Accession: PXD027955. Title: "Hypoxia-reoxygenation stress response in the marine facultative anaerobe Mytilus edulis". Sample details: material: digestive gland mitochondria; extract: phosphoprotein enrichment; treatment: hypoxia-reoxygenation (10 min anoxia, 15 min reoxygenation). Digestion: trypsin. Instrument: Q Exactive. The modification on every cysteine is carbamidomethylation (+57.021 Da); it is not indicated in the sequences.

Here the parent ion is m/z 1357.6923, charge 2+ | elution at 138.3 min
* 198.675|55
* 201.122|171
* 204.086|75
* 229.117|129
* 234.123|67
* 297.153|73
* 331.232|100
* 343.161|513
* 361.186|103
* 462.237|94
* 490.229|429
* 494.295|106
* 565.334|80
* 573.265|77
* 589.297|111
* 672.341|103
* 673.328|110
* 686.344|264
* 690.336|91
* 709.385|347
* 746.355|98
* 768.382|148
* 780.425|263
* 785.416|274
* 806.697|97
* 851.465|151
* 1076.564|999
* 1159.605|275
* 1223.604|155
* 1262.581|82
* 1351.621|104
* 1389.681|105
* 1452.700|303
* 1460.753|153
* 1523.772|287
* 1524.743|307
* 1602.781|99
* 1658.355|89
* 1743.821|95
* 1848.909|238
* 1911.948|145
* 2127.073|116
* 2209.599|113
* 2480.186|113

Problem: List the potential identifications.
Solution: DLNFVTISSTLATQM(+15.99)PQAAGSAYALK
Conf.: 99%

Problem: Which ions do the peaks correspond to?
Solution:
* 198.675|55 [?]
* 201.122|171 [a2]
* 204.086|75 [?]
* 229.117|129 [b2]
* 234.123|67 [?]
* 297.153|73 [int. PQA]
* 331.232|100 [y3]
* 343.161|513 [b3]
* 361.186|103 [int. NFV]
* 462.237|94 [?]
* 490.229|429 [b4]
* 494.295|106 [y4]
* 565.334|80 [y5]
* 573.265|77 [?]
* 589.297|111 [b5]
* 672.341|103 [b6-H2O]
* 673.328|110 [b6-NH3]
* 686.344|264 [?]
* 690.336|91 [b6]
* 709.385|347 [y7]
* 746.355|98 [?]
* 768.382|148 [?]
* 780.425|263 [y8]
* 785.416|274 [b7-H2O]
* 806.697|97 [?]
* 851.465|151 [y9]
* 1076.564|999 [y11]
* 1159.605|275 [y12-CH4SO]
* 1223.604|155 [y12]
* 1262.581|82 [?]
* 1351.621|104 [?]
* 1389.681|105 [?]
* 1452.700|303 [y14]
* 1460.753|153 [?]
* 1523.772|287 [y15]
* 1524.743|307 [?]
* 1602.781|99 [?]
* 1658.355|89 [?]
* 1743.821|95 [?]
* 1848.909|238 [?]
* 1911.948|145 [y19]
* 2127.073|116 [?]
* 2209.599|113 [?]
* 2480.186|113 [?]

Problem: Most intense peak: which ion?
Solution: That peak, m/z 1076.564, is y11: the last 11 residues (PQAAGSAYALK), charge 1+.

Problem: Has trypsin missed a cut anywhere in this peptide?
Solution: None were missed.

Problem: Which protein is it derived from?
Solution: 2-oxoisovalerate dehydrogenase subunit alpha (MEDL_18244, A0A8S3R720), residues 182 to 207; it is shared, with other genes numbering 1.